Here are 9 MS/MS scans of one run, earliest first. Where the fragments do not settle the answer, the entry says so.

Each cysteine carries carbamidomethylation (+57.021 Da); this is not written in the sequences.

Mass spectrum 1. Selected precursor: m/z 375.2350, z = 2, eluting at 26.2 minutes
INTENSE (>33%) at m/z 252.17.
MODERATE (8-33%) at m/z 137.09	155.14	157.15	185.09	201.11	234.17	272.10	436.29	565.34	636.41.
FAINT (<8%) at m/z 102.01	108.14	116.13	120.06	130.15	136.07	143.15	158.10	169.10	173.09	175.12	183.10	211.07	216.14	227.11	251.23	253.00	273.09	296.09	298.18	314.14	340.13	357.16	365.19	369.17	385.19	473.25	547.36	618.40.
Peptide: LAEALPK(+8.01) [0.99]
Mass error: -2.7 ppm; Intensity explained: 74%
Labelled peaks:
137.09 y1-H2O
155.14 y1
157.15 a2
185.09 b2
234.17 y2-H2O
252.17 y2
314.14 b3
357.16 a4
365.19 y3
385.19 b4
436.29 y4
547.36 y5-H2O
565.34 y5
636.41 y6

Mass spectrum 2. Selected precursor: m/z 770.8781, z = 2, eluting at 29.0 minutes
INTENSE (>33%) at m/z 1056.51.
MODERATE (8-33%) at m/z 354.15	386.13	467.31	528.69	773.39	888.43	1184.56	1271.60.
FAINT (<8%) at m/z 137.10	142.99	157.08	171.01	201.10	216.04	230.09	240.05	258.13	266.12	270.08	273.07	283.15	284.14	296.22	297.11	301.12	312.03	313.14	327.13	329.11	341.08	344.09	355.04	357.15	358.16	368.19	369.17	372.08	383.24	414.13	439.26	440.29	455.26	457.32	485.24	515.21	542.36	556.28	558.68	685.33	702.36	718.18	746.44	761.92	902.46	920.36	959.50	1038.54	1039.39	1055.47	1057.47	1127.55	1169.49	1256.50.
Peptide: VGLSGAPADACSTAQK(+8.01) [0.99]
Mass error: -1.7 ppm; Intensity explained: 68%
Labelled peaks:
137.10 y1-H2O
157.08 b2
266.12 y2-NH3
270.08 b3
283.15 y2
354.15 y3
357.15 b4
386.13 a5
414.13 b5
455.26 y4
457.32 a6
467.31 b6-H2O
485.24 b6
528.69 y10++
542.36 y5
685.33 y6-NH3
702.36 y6
761.92 precursor-H2O++
773.39 y7
888.43 y8
959.50 y9
1038.54 y10-H2O
1056.51 y10
1057.47 y10 13C
1127.55 y11
1169.49 b13-H2O
1184.56 y12
1271.60 y13

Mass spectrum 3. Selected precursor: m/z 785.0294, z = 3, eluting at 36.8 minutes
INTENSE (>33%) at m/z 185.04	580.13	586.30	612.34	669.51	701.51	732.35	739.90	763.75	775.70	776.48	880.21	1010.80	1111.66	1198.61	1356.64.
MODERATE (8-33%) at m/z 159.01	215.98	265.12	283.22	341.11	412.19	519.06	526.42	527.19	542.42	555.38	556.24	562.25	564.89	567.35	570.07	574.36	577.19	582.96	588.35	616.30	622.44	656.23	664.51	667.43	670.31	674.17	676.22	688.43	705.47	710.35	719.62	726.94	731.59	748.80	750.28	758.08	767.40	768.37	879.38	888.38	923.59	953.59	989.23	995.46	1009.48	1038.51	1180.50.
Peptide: SSSADFGTFNTSQSHQTASAVSK(+8.01) [0.70]
Labelled peaks:
341.11 y3
412.19 y4
577.19 b6-H2O
880.21 y17++
953.59 y18++
1010.80 y19++

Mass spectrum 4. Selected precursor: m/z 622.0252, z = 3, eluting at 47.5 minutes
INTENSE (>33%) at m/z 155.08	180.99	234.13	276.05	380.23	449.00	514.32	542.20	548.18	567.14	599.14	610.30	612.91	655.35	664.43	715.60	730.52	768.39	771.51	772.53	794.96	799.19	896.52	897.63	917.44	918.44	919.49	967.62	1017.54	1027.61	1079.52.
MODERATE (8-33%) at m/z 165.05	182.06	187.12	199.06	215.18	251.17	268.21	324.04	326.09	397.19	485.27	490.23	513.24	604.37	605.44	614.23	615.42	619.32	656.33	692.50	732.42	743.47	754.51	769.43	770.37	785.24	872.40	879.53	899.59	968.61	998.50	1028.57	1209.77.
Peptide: FQEHIIQAPK(+8.01)PVEAIK(+8.01) [0.98]
Mass error: -2.8 ppm; Intensity explained: 32%
Labelled peaks:
155.08 y1
268.21 y2
276.05 b2
485.27 y9++
542.20 b4
605.44 y11++
655.35 b5
656.33 b5 13C
664.43 y6
730.52 y13++
754.51 b13-H2O++
768.39 b6
794.96 y14++
799.19 b14++
896.52 b7
897.63 y8
1209.77 y11

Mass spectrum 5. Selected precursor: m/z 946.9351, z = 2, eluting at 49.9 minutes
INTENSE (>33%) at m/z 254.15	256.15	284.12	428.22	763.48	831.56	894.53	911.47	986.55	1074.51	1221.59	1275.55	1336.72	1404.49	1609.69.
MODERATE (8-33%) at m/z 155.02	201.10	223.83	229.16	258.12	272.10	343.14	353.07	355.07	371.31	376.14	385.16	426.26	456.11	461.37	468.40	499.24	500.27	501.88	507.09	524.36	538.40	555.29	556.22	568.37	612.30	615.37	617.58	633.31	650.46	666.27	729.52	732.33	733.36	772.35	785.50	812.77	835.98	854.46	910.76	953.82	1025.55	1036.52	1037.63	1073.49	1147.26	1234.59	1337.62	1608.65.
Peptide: LDFIESDSPCSSEALSK(+8.01) [0.90]
Mass error: -2.3 ppm; Intensity explained: 18%
Labelled peaks:
155.02 y1
201.10 a2
229.16 b2
355.07 y3
376.14 b3
426.26 y4
461.37 a4
555.29 y5
729.52 y7
986.55 y9
1073.49 y10
1275.55 y12
1404.49 y13

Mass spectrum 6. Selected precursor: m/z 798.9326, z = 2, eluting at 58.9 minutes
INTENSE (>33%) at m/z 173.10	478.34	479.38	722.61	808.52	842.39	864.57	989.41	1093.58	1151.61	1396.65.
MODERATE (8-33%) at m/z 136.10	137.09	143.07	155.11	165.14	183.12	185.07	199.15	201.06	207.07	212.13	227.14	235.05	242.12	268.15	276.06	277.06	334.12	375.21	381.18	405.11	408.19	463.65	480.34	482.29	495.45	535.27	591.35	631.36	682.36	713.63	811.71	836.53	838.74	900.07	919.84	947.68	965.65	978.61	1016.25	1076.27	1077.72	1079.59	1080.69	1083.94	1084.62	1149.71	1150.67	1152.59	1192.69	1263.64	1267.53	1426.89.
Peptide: AYVAVDGIPQGVLER(+10.01) [0.99]
Mass error: -2.5 ppm; Intensity explained: 20%
Labelled peaks:
136.10 imm Y
185.07 y1
207.07 a2
235.05 b2
334.12 b3
405.11 b4
591.35 a6
808.52 y7
978.61 y9
1093.58 y10
1192.69 y11
1263.64 y12

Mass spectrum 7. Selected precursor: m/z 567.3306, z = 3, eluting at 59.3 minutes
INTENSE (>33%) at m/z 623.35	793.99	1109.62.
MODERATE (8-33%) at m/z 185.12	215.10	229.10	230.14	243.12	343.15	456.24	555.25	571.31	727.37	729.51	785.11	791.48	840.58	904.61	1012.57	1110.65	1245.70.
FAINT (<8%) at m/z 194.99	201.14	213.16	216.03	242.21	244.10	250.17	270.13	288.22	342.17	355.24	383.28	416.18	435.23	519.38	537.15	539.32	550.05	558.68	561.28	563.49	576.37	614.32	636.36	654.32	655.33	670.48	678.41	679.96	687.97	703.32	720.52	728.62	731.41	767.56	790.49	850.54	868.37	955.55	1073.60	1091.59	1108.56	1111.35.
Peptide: IEVIK(+8.01)PGDLGVDLTSK(+8.01) [0.99]
Mass error: -2.3 ppm; Intensity explained: 57%
Labelled peaks:
215.10 a2
229.10 y4++
242.21 y2
243.12 b2
342.17 b3
343.15 y3
456.24 y4
555.25 y11++
571.31 y5
727.37 y7
729.51 y14++
785.11 y15-H2O++
793.99 y15++
840.58 y8
1012.57 y10
1091.59 y11-H2O
1109.62 y11
1110.65 y11 13C
1245.70 y12

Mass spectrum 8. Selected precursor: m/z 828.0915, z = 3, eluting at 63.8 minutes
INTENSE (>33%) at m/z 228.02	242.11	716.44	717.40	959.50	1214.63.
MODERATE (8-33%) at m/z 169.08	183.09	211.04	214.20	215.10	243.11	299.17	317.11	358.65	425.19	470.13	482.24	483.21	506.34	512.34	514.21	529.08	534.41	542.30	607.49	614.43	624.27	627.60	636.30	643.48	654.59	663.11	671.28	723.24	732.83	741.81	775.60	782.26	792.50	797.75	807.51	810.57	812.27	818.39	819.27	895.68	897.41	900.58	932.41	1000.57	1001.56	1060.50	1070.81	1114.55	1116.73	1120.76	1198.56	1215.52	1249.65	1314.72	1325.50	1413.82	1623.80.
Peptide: LNATNIELATVQPGQNFHMFTK(+8.01) [0.99]
Mass error: -1.6 ppm; Intensity explained: 27%
Labelled peaks:
211.04 b2-NH3
228.02 b2
299.17 b3
514.21 b5
534.41 y4
671.28 y5
775.60 b15++
807.51 y14++
818.39 y6
897.41 b17-H2O++
932.41 y7
1060.50 y8
1114.55 b20++
1214.63 y10
1215.52 y10 13C

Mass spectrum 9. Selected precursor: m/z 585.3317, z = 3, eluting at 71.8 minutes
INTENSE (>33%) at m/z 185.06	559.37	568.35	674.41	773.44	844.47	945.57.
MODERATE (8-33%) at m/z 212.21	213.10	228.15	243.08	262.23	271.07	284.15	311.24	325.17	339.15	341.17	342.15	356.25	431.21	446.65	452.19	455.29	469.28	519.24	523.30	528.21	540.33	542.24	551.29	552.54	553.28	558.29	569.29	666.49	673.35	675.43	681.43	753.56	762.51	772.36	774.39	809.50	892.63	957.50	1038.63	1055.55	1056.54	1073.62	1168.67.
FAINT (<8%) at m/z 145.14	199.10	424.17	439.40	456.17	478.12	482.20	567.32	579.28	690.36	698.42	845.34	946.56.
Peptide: LVQNIIQTAVDQFVR(+10.01) [0.99]
Mass error: -1.7 ppm; Intensity explained: 63%
Labelled peaks:
185.06 y1
284.15 y2
341.17 b3
431.21 y3
455.29 b4
456.17 b4 13C
482.20 b9-H2O++
542.24 y4-NH3
551.29 b5-NH3
559.37 y4
568.35 b5
569.29 b5 13C
674.41 y5
675.43 y5 13C
681.43 b6
698.42 y12-H2O++
773.44 y6
774.39 y6 13C
809.50 b7
844.47 y7
845.34 y7 13C
945.57 y8
946.56 y8 13C
1073.62 y9

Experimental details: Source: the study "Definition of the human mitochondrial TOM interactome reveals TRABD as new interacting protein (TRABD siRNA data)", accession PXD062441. Sample source (organism): Homo sapiens. Experimental condition: strain: HEK293 Flp-In T-REx; material: whole cell lysate; medium: SILAC DMEM high glucose with 10% dialyzed FBS; time: 72 h after siRNA transfection; silac mix: TRABD siRNA versus non-targeting siRNA. The proteins were cleaved with trypsin. Mass spectrometer: Orbitrap Ascend. Fragmentation method: HCD. Expect fragment mass errors of up to 0.5 m/z.